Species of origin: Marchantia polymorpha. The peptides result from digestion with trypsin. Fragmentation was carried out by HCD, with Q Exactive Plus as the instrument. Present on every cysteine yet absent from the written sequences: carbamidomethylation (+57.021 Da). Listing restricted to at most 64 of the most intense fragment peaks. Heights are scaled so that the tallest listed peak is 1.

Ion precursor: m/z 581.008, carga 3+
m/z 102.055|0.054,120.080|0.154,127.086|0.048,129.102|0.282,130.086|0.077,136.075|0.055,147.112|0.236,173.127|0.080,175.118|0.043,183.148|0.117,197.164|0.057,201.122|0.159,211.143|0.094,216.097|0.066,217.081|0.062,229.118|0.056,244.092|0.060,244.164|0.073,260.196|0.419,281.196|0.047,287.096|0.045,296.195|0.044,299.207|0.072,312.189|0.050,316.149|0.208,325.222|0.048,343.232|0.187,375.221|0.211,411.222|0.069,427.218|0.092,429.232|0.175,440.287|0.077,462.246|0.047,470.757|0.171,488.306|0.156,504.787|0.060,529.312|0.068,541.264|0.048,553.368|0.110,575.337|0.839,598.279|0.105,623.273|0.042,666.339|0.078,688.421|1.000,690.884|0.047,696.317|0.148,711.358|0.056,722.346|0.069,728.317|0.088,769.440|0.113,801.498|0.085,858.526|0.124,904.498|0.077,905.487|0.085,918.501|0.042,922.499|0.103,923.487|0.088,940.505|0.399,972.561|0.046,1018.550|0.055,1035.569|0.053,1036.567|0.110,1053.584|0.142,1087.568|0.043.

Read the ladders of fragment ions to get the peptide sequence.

Precursor: m/z 581.008; charge: 3+; neutral mass: 1740.002 Da.

Reading the y ions from the C-terminus, with water plus a proton (19.018) as the start:
y1 147.112: +128.094 = K
y2 260.196: +113.084 = L/I
y3 375.221: +115.025 = D
y4 488.306: +113.085 = L/I
y5 575.337: +87.031 = S
y6 688.421: +113.084 = L/I
y7 801.498: +113.077 = L/I
y8 858.526: +57.028 = G
y9 972.561: +114.035 = N
The gap from the last y ion to the whole peptide (MH+) is 768.45, which corresponds to unidentified residues

Reading from the N-terminal end, the b series starts at a proton (1.007):
b 343.232: +342.225 = unidentified residues
b 440.287: +97.055 = P
b 553.368: +113.081 = L/I
b 769.440: +216.072 = a mass that would fit D + T, or E + S
b 940.505: +171.065 = a mass that would fit G + N
b 1053.584: +113.079 = L/I

These steps get as far as [342.225 Da]PL[216.072 Da]NGLLSLDLK, leaving the gaps open. Leu and Ile weigh the same, so both are written L.

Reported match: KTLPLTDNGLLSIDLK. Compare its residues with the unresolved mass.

342.225 = KTL (calculated 342.227)
216.072 = TD (calculated 216.075)
Total: 1740.003 Da calculated, 1740.002 Da from the precursor.

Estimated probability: 99%
Fragment annotation: 147.112 [y1+] | 260.196 [y2+] | 375.221 [y3+] | 488.306 [y4+] | 575.337 [y5+] | 688.421 [y6+] | 801.498 [y7+] | 858.526 [y8+] | 972.561 [y9+] | 343.232 [b3+] | 440.287 [b4+] | 553.368 [b5+] | 769.440 [b7+] | 940.505 [b9+] | 470.757 [b9++] | 1053.584 [b10+] | 129.102 [y1-H2O+] | 130.086 [y1-NH3+] | 690.884 [y13-H2O++] | 325.222 [b3-H2O+] | 922.499 [b9-H2O+] | 923.487 [b9-NH3+] | 462.246 [b9-NH3++] | 1035.569 [b10-H2O+] | 1036.567 [b10-NH3+] | 173.127 [int(LS-CO)] | 183.148 [int(LP-CO)] | 201.122 [int(LS)] | 211.143 [int(LP)] | 217.081 [int(TD)] | 229.118 [int(ID)] | 287.096 [int(DNG)] | 312.189 [int(TLP)] | 316.149 [int(SID)] | 427.218 [int(PLTD)] | 429.232 [int(LSID)] | 598.279 [int(PLTDNG)]